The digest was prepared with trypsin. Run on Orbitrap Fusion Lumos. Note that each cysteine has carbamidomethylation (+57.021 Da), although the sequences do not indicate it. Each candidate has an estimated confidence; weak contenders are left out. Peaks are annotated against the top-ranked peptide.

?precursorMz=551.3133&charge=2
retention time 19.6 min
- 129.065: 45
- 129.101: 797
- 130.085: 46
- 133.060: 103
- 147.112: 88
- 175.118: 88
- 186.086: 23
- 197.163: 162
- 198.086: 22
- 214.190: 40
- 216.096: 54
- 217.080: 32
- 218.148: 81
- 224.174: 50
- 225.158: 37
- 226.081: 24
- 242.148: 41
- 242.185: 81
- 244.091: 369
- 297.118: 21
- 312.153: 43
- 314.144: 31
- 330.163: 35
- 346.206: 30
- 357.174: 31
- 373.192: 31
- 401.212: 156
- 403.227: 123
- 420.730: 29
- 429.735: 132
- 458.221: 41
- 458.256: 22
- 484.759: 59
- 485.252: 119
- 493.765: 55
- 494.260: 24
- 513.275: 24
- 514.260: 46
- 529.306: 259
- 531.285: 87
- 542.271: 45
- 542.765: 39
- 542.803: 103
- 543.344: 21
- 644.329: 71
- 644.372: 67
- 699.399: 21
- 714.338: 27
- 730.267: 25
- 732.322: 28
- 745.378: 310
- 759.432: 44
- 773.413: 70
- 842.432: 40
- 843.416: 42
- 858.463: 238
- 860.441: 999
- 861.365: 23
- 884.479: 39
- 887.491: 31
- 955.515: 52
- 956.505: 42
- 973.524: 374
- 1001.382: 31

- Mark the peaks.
  147.11 y1 +K, 218.15 y2 +A, 346.21 y3 +Q, 403.23 y4 +G, 531.29 y5 +Q, 644.37 y6 +L, 773.41 y7 +E, 860.44 y8 +S, 973.52 y9 +I, 242.19 b2 +KI, 458.26 b4 +SE, 699.40 b6 +LQ, 884.48 b8 +GQ, 955.52 b9 +A, 129.10 y1-18, 130.09 y1-17, 514.26 y5-17, 842.43 y8-18, 843.42 y8-17, 956.51 y9-17, 224.17 b2-18, 225.16 b2-17, 214.19 a2, 542.80 precursor-17(2+), 186.09 internal-QG, 217.08 internal-SE, 242.15 internal-LQ, 312.15 internal-ISE-18, 314.14 internal-QGQ, 330.16 internal-ISE, 458.22 internal-SELQ

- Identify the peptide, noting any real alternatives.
  KISELQGQAK
Reliability: 99%

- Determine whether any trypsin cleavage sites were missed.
  1, namely after K1.

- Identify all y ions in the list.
  y1, y2, y3, y4, y5, y6, y7, y8 and y9.